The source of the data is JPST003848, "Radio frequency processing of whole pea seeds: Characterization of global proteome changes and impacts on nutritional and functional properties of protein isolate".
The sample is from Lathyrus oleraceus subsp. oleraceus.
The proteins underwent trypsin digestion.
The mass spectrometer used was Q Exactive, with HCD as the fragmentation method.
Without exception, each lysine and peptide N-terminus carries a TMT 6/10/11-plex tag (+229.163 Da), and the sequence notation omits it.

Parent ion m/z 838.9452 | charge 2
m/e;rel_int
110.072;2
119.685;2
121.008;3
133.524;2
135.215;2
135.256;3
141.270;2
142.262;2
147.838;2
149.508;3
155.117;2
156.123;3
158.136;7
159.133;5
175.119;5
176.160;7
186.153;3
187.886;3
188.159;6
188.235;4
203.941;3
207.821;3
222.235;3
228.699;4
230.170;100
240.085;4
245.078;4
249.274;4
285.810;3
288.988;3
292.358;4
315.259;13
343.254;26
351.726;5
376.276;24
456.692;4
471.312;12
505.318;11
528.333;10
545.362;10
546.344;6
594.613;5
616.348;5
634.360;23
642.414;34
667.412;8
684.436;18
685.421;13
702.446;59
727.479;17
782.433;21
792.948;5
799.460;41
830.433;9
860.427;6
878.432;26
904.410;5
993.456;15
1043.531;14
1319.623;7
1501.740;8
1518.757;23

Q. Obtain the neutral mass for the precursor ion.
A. In daltons, 1675.876, from (m/z − 1.00728) × 2.

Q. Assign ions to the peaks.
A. y1 (376.28), y2 (505.32), y3 (634.36), y5 (878.43), y6 (993.46), b1 (343.25), b2 (471.31), b3 (528.33), b4 (684.44), b5 (799.46), b7 (1043.53), y3-H2O (616.35), y5-H2O (860.43), b4-NH3 (667.41), b5-NH3 (782.43), a1 (315.26), precursor-NH3^2 (830.43), int N(deam)E (245.08), tag ion (230.17)

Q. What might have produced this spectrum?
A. LQGRN(deam)EDEEK (prob. 99%)